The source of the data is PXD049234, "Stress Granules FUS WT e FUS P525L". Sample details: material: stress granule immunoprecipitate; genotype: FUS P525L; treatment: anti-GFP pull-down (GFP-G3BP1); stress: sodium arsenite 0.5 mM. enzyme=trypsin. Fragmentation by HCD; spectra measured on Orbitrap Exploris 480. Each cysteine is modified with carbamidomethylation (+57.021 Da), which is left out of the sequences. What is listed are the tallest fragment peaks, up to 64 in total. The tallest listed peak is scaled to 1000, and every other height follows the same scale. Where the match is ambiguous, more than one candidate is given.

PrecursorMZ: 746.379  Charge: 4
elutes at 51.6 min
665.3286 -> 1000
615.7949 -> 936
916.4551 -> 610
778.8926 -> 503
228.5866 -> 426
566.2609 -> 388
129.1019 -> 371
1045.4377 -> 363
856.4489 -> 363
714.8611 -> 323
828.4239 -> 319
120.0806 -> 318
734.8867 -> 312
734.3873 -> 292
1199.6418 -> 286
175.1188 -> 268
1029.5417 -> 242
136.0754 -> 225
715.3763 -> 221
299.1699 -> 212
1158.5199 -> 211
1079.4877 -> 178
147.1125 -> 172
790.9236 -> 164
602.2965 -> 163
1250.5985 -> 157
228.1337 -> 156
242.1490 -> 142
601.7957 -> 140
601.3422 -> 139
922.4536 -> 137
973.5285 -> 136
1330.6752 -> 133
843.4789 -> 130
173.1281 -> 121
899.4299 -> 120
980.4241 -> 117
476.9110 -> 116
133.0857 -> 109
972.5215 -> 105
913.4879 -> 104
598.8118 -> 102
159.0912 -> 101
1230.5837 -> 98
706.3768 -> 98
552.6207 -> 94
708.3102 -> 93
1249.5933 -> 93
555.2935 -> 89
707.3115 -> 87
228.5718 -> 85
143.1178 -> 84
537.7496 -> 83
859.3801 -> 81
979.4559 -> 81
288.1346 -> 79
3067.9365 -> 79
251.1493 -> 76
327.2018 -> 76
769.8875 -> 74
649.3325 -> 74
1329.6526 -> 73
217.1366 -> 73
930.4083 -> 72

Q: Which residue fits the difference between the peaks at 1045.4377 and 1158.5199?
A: A gap of 113.0822 fits leucine or isoleucine (L/I), residue mass 113.0841.

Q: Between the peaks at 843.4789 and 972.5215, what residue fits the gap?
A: It works out to 129.0426, which fits glutamate (E) (residue mass 129.0426).

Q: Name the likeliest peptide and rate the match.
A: HCLYGLDADLIMLGLTSHEAHFSLLR
ID confidence: almost certain
Other possibilities: -

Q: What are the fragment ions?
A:
175.1188,y1
843.4789,y7
972.5215,y8
555.2935,y9++
598.8118,y10++
649.3325,y11++
734.3873,y13++
790.9236,y14++
856.4489,y15++
859.3801,b7
930.4083,b8
1045.4377,b9
1158.5199,b10
120.0806,F immonium
136.0754,Y immonium
734.8867,y13++ M+1
Probably co-isolated: HVDAHATLNDGVVVQVMGLLSNNNQALR (4+, m/z 747.14): y5 601.3422, y6 715.3763, y8 916.4551, y9 1029.5417, y11 1199.6418, b12 1230.5837, b13 1329.6526, y12 1330.6752